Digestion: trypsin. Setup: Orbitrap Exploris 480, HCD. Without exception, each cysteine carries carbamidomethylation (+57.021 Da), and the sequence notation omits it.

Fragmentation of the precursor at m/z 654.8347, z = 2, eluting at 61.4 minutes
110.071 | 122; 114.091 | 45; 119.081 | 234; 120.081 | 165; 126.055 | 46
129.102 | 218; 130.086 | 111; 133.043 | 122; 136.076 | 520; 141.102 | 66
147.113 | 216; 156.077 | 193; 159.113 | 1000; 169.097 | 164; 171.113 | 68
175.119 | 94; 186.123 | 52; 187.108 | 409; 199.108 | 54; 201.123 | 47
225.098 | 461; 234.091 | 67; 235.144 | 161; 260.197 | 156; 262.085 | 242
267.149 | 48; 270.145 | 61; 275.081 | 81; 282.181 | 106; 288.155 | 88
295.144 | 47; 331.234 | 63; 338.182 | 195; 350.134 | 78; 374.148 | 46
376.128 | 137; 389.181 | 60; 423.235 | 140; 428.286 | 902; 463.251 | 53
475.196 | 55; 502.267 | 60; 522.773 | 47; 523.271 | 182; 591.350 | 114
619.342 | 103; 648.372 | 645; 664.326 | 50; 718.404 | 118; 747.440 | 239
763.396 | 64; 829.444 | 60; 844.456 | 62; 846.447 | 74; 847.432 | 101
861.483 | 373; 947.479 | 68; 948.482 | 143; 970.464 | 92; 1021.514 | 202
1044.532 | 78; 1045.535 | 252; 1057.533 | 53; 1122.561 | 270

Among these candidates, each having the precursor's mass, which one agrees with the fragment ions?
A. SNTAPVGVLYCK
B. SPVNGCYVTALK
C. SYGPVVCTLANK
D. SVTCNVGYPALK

Choice D (SVTCNVGYPALK). The counts of b and y ions that match are 1 for A, 3 for B, 1 for C and 12 for D.

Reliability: near certain
Fragment matches: y1-H2O 129.102 | y1-NH3 130.086 | imm C(cam) 133.043 | imm Y 136.076 | y1 147.113 | a2 159.113 | b2-H2O 169.097 | b2 187.108 | VT internal 201.123 | TC-CO internal 234.091 | y2 260.197 | TC internal 262.085 | b3-H2O 270.145 | CN internal 275.081 | PAL internal 282.181 | b3 288.155 | y3 331.234 | CNV internal 374.148 | TCN internal 376.128 | GYPA internal 389.181 | y4 428.286 | VTCN internal 475.196 | y5 591.350 | y6 648.372 | y7 747.440 | y8-NH3 844.456 | y8 861.483 | y9 1021.514 | y10 1122.561